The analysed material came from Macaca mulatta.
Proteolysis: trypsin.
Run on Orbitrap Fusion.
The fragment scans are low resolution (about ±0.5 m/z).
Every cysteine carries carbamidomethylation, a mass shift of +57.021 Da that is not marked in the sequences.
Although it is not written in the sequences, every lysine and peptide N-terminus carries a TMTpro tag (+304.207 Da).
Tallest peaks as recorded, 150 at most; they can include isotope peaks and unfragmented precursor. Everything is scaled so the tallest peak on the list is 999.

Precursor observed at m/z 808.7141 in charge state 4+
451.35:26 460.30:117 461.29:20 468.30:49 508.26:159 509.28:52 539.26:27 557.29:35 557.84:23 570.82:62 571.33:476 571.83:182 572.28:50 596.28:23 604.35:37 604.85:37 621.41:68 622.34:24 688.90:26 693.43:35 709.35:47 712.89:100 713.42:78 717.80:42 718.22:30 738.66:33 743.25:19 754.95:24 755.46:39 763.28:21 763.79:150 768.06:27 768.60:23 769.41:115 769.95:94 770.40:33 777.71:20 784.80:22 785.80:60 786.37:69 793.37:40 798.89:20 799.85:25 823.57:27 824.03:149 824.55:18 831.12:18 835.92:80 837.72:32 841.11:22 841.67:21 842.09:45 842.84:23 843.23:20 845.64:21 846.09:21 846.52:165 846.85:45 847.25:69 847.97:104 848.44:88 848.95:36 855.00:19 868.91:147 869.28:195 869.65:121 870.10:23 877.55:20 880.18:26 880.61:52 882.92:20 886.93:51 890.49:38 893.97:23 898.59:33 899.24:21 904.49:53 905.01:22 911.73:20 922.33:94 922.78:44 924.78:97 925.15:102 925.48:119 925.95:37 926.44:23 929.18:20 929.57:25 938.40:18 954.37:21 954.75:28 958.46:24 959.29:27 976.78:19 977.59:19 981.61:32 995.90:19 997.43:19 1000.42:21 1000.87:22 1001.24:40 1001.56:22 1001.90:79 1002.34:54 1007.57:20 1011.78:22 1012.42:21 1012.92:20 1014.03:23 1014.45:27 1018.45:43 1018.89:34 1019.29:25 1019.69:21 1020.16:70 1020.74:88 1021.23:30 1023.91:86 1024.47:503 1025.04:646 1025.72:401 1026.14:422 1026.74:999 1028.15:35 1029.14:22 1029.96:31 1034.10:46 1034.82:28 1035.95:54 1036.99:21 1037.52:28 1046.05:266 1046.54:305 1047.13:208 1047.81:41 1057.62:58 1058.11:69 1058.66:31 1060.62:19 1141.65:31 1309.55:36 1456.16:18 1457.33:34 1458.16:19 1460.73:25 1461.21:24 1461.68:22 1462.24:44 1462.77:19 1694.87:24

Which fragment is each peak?
460.30 y4+, 1694.87 y12+, 847.97 y12++, 1046.54 y16++, 922.33 y20+++, 468.30 b1+ +Y, 539.26 b2+ +A, 596.28 b3+ +G, 709.35 b4+ +L, 1141.65 b5+ +K, 571.33 b5++, 712.89 b8++ +PGE, 769.41 b9++ +L, 868.91 b11++ +PT, 925.15 b17+++, 461.29 y4+ isotope

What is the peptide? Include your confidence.
YAGLKPGELPTCESLKDTIAR - 99%

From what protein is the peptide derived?
Phosphoglycerate mutase (PGAM2, G7MLE5), residues 142 to 162.

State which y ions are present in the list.
y4, y12, y16 and y20.

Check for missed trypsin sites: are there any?
No cut occurred after K16, so the count is 1.

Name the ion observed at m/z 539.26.
The ion observed at m/z 539.26 is b2+. It represents the first 2 residues (YA), charge 1+.